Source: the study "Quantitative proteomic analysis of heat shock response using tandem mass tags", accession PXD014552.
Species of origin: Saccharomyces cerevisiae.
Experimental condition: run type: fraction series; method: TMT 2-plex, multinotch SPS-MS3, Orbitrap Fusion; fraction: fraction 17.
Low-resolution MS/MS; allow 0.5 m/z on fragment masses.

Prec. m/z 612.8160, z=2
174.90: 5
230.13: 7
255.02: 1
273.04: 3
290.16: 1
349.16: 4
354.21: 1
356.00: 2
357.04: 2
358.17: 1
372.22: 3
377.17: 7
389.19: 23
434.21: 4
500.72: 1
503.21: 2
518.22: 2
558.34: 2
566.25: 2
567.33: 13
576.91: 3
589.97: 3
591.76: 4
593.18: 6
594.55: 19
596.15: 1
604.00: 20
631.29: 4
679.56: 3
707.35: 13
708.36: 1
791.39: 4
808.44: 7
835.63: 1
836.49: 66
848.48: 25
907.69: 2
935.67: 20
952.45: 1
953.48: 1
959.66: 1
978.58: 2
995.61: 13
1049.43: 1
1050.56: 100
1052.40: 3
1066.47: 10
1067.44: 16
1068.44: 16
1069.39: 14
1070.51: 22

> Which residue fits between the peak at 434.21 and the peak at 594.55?
Peak-to-peak difference 160.34; matches cysteine (C) with carbamidomethylation, residue mass 160.03.

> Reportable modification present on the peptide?
Yes; a TMT 6/10/11-plex tag on the N-terminus and carbamidomethylation on C3.

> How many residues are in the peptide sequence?
It has 8 residues.

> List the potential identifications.
(tmt)-FGC(cam)LEVDR (secure)

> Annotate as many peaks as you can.
174.90 is y1 | 273.04 is y2-NH3 | 290.16 is y2 | 349.16 is a1 | 372.22 is y3-NH3 | 377.17 is b1 | 389.19 is y3 | 434.21 is b2 | 518.22 is y4 | 566.25 is a3 | 594.55 is b3 | 604.00 is precursor-H2O++ | 631.29 is y5 | 707.35 is b4 | 708.36 is b4 isotope | 791.39 is y6 | 808.44 is a5 | 836.49 is b5 | 848.48 is y7 | 935.67 is b6 | 1050.56 is b7

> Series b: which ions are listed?
b1, b2, b3, b4, b5, b6 and b7.

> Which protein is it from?
UDP-N-acetylglucosamine pyrophosphorylase (QRI1, P43123), residues 394 to 401.

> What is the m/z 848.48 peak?
Ion: y7. m/z: 848.48. Corresponds to the last 7 residues (GCLEVDR), charge 1+.